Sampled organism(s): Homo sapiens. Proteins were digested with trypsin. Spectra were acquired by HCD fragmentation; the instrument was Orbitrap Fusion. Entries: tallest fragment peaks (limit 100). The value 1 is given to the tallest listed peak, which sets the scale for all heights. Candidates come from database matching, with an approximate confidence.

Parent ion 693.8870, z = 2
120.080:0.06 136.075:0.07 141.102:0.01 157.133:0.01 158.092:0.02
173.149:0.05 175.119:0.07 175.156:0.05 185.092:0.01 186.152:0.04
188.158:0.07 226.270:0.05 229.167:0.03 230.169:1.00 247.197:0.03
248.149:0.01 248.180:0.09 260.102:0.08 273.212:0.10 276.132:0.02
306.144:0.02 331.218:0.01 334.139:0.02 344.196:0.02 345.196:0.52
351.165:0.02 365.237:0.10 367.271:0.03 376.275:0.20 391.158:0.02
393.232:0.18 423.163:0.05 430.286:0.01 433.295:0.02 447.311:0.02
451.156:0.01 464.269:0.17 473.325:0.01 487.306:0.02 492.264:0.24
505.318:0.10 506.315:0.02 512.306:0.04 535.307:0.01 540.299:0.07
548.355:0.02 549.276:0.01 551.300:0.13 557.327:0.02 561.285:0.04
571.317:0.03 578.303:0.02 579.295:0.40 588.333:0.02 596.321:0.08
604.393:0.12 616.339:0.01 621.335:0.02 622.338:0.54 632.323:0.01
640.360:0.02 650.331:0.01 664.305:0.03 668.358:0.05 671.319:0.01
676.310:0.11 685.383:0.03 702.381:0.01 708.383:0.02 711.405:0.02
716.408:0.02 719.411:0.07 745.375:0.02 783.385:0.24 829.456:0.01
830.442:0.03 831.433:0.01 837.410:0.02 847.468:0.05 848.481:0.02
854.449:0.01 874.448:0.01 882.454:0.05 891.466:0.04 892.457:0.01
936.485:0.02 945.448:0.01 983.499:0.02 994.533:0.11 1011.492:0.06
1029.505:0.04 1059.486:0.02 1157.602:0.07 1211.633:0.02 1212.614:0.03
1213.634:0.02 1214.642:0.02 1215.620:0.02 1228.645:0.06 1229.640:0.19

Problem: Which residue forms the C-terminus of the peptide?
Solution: Lysine [K].

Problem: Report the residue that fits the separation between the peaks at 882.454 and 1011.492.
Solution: The peaks are 129.038 apart, matching glutamate (E) with residue mass 129.043.

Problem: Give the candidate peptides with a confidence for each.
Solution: (tmt)-YFQDVEK(tmt)
Confidence: 0.99

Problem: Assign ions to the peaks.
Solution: imm(F) = 120.08 | imm(Y) = 136.08 | intact tag = 230.17 | a1 = 365.24 | y1 = 376.28 | int. FQD = 391.16 | b1 = 393.23 | y2-H2O = 487.31 | y2 = 505.32 | a2 = 512.31 | b2 = 540.30 | a3 = 640.36 | b3 = 668.36 | y4-NH3 = 702.38 | y4 = 719.41 | b4 = 783.39 | y5-H2O = 829.46 | y5-NH3 = 830.44 | y5 = 847.47 | b5 = 882.45 | a6 = 983.50 | y6 = 994.53 | b6 = 1011.49

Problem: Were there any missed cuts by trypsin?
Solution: Zero missed sites.

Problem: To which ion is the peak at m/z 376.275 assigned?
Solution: m/z 376.275 is assigned as y1, that is, the last residue (K), charge 1+.

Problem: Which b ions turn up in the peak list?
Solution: b1, b2, b3, b4, b5 and b6.